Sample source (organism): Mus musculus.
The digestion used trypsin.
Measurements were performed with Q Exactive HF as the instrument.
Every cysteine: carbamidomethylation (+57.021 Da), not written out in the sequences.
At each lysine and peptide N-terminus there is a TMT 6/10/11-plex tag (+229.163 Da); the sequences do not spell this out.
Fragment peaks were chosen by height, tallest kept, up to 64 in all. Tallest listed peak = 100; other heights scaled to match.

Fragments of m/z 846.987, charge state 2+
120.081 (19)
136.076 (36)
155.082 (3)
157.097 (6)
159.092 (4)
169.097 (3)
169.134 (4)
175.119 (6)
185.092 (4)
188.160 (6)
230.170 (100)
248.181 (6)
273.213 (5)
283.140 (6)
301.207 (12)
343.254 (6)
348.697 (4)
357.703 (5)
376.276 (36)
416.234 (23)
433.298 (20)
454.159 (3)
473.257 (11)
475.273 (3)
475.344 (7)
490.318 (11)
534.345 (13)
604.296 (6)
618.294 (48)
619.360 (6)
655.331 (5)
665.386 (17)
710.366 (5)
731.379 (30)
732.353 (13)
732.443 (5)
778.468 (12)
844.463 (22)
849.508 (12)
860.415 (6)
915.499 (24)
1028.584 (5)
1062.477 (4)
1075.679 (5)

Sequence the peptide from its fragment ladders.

The precursor ion (m/z 846.987, charge 2+) has a neutral mass of 1691.959 Da.

y series, C-terminal end first, starting from the mass of water plus a proton (19.018):
y1 376.276: +357.258 = K(+229.16)
y2 433.298: +57.022 = G
y3 534.345: +101.047 = T
y4 665.386: +131.041 = M
y5 778.468: +113.082 = L/I
y6 849.508: +71.040 = A
y8 1075.679: +226.171 = tentatively L/I + L/I
Step from the final y ion to the whole peptide (MH+): 617.29 = an open gap

b series from the N-terminal end, starting value H+ (1.007):
b1 301.207: +300.200 = A with the terminal +229.16
b2 416.234: +115.027 = D
b4 618.294: +202.060 = maybe A + M, or D + S; order not shown
b5 731.379: +113.085 = L/I
b6 844.463: +113.084 = L/I
b7 915.499: +71.036 = A
b8 1028.584: +113.085 = L/I

Putting the steps together: AD{202.060}LLALMTGK. This is not a full sequence. L stands for leucine or isoleucine, which have the same mass.

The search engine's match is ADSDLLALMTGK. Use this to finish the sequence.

The gap of 202.060 is SD, calculated 202.059.
The whole peptide comes to 1691.953 Da, against 1691.959 measured.

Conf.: very high
Fragment annotation: 230.170 intact tag | 273.213 a1 | 301.207 b1 | 376.276 y1 | 416.234 b2 | 433.298 y2 | 475.273 a3 | 534.345 y3 | 618.294 b4 | 665.386 y4 | 731.379 b5 | 778.468 y5 | 844.463 b6 | 849.508 y6 | 915.499 b7 | 1028.584 b8 | 1075.679 y8